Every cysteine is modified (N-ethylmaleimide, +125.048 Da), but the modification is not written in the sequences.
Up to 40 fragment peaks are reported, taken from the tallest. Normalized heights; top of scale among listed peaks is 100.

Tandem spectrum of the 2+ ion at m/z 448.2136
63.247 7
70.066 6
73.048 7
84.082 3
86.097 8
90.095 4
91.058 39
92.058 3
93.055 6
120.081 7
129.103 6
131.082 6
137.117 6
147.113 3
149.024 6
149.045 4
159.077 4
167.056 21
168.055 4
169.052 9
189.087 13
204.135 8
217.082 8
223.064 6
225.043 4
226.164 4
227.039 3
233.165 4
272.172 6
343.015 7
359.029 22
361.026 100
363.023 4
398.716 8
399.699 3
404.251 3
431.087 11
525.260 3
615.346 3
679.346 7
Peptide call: SEM[Oxidation]QSIGK
Probability: 0.90
Calculated mass: 894.4117 Da
Taxon: Drosophila melanogaster
Order not fixed by the main ion series: S1-E2, M3-Q4, S5-I6
Marked peaks: 84.082 -> immonium K-NH3, 86.097 -> immonium L/I, 129.103 -> y(1)-H2O, 147.113 -> y(1), 189.087 -> a(2), 204.135 -> y(2), 217.082 -> b(2), 404.251 -> y(4), 615.346 -> y(6)-CH4SO, 679.346 -> y(6)

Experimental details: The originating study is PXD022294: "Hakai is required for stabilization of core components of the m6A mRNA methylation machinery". Sample: Drosophila melanogaster. Sample details: strain: S2R+; material: cells; silac mix: Hakai knockdown (heavy) vs lacZ control knockdown (light), forward. The digest was prepared with trypsin. Instrument: Q Exactive Plus (fragmentation by HCD).